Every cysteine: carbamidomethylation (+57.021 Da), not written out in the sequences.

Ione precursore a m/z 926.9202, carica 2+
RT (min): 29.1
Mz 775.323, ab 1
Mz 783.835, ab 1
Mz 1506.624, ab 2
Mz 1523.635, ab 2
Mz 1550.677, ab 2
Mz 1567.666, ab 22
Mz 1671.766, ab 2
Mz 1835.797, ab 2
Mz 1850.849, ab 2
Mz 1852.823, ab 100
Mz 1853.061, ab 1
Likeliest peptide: YPLEDFAAENAAEEQR (prob. 60%); another sequence or form (prob. 40%)
Peaks accounted for:
- 1550.677: b14
- 1671.766: y15-H2O
- 1852.823: p

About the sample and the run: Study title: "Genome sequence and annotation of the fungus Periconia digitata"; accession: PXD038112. Derived from Periconia digitata. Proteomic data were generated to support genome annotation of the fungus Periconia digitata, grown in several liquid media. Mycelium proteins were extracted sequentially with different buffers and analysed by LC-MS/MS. Experimental condition: strain: Y3 (CNCM I-4278); material: mycelium. Peptides were generated by digestion with trypsin. Instrument | timsTOF Pro.